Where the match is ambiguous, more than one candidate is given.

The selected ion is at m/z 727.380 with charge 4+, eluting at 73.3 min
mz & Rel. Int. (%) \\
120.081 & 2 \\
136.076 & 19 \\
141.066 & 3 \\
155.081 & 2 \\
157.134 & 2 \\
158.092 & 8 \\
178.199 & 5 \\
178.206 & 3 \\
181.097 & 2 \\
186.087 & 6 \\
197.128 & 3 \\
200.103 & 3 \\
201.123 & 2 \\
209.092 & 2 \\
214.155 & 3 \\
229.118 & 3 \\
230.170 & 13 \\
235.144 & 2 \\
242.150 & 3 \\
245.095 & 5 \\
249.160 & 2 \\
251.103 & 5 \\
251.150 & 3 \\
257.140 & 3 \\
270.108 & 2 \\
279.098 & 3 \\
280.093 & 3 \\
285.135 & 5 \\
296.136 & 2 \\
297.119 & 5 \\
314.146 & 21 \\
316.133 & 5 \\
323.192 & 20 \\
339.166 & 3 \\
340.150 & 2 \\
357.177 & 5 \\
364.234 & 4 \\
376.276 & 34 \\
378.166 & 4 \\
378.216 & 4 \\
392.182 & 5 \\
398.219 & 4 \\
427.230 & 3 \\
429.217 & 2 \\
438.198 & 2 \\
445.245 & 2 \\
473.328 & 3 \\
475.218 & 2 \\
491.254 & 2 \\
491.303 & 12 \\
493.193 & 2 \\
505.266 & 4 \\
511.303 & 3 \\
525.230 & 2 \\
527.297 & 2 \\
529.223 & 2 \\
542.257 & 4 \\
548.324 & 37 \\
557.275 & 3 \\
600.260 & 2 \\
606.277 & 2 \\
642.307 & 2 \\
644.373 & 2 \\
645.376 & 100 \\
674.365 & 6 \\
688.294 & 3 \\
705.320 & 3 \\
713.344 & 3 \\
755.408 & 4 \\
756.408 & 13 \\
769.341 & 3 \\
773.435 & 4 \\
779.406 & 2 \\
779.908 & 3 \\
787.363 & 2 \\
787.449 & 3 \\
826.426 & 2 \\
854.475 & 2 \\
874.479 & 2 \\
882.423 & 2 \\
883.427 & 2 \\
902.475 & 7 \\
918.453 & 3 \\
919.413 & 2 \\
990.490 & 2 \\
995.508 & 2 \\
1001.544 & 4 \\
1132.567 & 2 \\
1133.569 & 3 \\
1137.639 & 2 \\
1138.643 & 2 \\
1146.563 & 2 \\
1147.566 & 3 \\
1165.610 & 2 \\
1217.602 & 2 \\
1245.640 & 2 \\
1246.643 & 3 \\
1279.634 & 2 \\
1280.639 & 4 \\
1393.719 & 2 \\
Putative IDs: {"NAQLDYVDLYIIHFPM(ox)ALQPGDK(tmt)": "95%"}
Modifications: oxidation on M16 and a TMT 6/10/11-plex tag on K23
Elemental formula: C131[13C]4H205N30[15N]O38S
Cleavages seen: 11 of 22
Taxon: Mus musculus
Order not shown by the fragments: N1-A2, V7-D8, L9-L18
Labelled peaks: 645.376 = y4 | 548.324 = y3 | 376.276 = y1 | 314.146 = b3 | 323.192 = y4^2+ | 136.076 = immonium Y | 230.170 = tag ion | 756.408 = y5-NH3 | 491.303 = y2 | 158.092 = a2 | 186.087 = b2 | 297.119 = b3-NH3 | 285.135 = internal-HF | 392.182 = internal-LDY | 316.133 = internal-PM(ox)A | 251.103 = internal-DY-CO | 357.177 = internal-QLD | 245.095 = internal-PM(ox) | 505.266 = internal-DLYI | 398.219 = internal-IHF | 364.234 = internal-IIH | 378.216 = y5-H2O^2+ | 542.257 = b5 | 773.435 = y5 | 378.166 = internal-DYV | 242.150 = internal-QL | 511.303 = internal-IIHF | 279.098 = internal-DY | 705.320 = b6 | 688.294 = b6-NH3 | 214.155 = internal-QL-CO | 200.103 = internal-AQ | 557.275 = internal-PM(ox)ALQ | 251.150 = internal-IH | 229.118 = internal-LD | 427.230 = b4 | 257.140 = internal-HF-CO | 120.081 = immonium F | 527.297 = internal-YIIH | 919.413 = b8 | 529.223 = internal-HFPM(ox) | 155.081 = internal-PG | 525.230 = b5-NH3 | 429.217 = internal-PM(ox)AL | 296.136 = b3-H2O | 201.123 = internal-LD-CO | 493.193 = internal-DYVD | 787.363 = b7-NH3 | 270.108 = internal-PGD | 1138.643 = y9-CH4SO isotope | 1137.639 = y9-CH4SO

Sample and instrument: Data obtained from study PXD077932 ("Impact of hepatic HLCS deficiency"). Sample source (organism): Mus musculus. Experimental condition: run type: fraction series; material: liver; genotype: Hlcs floxed; time: 24 h fasted; tmt mix: eGFP-injected control and iCre-injected Hlcs liver knockout; fraction: 7. enzyme=trypsin. Spectra were acquired by HCD fragmentation; the instrument was Orbitrap Fusion Lumos.